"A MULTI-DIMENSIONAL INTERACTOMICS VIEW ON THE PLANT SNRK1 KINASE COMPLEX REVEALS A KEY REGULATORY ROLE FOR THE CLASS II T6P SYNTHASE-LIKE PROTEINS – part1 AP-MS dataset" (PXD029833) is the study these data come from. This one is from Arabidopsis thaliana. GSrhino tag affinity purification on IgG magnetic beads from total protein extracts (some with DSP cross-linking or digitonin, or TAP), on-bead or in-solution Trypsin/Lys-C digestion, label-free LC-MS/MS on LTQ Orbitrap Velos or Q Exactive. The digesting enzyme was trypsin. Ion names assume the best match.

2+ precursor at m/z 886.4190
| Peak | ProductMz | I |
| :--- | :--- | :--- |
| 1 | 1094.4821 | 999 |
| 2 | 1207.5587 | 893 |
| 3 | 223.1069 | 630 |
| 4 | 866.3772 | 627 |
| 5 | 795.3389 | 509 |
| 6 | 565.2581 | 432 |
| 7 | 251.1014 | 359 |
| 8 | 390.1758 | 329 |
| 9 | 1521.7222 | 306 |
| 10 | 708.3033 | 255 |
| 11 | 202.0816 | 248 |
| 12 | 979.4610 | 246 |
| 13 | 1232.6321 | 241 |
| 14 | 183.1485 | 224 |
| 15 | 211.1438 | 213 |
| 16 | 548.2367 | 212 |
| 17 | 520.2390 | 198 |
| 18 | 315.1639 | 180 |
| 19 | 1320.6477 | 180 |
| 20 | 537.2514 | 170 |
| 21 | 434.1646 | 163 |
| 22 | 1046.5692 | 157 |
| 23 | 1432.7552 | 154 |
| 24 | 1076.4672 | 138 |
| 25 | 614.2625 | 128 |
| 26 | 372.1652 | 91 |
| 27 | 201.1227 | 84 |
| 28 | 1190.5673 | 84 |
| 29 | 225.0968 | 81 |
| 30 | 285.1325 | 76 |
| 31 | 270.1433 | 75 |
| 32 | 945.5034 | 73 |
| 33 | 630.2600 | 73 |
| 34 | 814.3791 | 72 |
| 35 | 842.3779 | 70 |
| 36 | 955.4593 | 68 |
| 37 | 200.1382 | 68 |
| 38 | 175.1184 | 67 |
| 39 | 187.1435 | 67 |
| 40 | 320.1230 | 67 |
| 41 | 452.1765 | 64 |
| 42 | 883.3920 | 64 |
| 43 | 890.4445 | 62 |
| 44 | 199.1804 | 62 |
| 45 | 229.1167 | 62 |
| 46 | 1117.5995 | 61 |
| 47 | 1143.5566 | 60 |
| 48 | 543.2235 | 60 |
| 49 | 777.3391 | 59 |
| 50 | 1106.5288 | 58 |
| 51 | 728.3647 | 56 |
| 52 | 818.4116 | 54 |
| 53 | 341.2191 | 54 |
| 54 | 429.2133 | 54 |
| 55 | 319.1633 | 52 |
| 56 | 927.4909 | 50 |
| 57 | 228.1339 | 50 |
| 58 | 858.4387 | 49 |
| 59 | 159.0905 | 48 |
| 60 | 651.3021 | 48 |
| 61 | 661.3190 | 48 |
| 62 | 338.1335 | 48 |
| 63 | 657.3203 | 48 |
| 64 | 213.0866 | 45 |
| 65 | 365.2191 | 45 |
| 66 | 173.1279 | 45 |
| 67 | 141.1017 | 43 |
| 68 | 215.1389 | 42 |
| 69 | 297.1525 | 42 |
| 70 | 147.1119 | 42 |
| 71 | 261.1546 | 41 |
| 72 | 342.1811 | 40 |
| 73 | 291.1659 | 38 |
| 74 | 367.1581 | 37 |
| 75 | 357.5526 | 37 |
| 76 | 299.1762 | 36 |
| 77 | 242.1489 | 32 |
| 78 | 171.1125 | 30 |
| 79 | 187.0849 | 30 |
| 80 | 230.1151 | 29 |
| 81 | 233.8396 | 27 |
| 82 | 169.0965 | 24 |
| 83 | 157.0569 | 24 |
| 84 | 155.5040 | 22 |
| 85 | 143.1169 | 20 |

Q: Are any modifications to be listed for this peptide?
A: No, none to report.

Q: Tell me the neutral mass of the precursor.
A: Neutral mass: 1770.823 Da; formula: (m/z − 1.00728) × 2.

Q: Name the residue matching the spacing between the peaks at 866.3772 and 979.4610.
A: That is a gap of 113.0838, so it matches leucine or isoleucine (L/I) (residue mass 113.0841).

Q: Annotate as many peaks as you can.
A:
- internal NL-CO, 200.1382
- internal LD-CO, 201.1227
- internal SN, 202.0816
- a2, 223.1069
- internal HS, 225.0968
- internal NL, 228.1339
- internal LD, 229.1167
- b2, 251.1014
- internal FH, 285.1325
- internal SNL-H2O, 297.1525
- internal SNL, 315.1639
- b3-H2O, 320.1230
- b3, 338.1335
- internal NLL, 341.2191
- y3-H2O, 372.1652
- y3, 390.1758
- b4-H2O, 434.1646
- b4, 452.1765
- y4, 537.2514
- b5-NH3, 548.2367
- b5, 565.2581
- b6-NH3, 661.3190
- y6, 708.3033
- y7-H2O, 777.3391
- y7, 795.3389
- y8, 866.3772
- y9, 979.4610
- y10-H2O, 1076.4672
- y10, 1094.4821
- y11, 1207.5587
- y12, 1320.6477
- y14, 1521.7222

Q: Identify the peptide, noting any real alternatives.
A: SYSNLLDLASGNFHSF
Conf.: 0.99

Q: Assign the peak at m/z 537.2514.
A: The ion y4 gives the peak at m/z 537.2514; it corresponds to the last 4 residues (FHSF), charge 1+.

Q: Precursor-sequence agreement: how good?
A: Since the calculated m/z is 886.4179, the error works out to +1.2 ppm.